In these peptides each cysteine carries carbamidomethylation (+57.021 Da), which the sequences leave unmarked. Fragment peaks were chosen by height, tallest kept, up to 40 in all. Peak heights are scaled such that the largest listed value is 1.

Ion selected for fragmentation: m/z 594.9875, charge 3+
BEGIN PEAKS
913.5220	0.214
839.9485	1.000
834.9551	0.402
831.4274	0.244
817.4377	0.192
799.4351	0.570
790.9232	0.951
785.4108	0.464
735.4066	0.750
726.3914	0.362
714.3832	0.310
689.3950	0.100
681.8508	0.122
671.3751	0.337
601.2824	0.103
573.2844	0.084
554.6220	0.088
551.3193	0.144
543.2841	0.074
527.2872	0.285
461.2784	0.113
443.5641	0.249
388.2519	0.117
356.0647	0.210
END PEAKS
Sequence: NAQEGEIKKAYYGLAK
Posterior probability: 0.99
Molecular formula: C80H127N21O25; Precursor error: +5.3 ppm; Order taken from the database: E4-K8, G13-K16
Explained peaks:
y14-NH3 2+	790.9232
y13 2+	735.4066
y14 2+	799.4351
y7	785.4108
y15 2+	834.9551
y13-H2O 2+	726.3914
y6	714.3832
y8	913.5220
y5	551.3193
y4	388.2519

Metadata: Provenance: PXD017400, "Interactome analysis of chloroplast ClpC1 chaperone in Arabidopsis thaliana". Organism: Arabidopsis thaliana. Experimental condition: material: rosette leaf, StrepTactin affinity eluate. Enzyme used for proteolysis: trypsin. Note that the instrument was Q Exactive.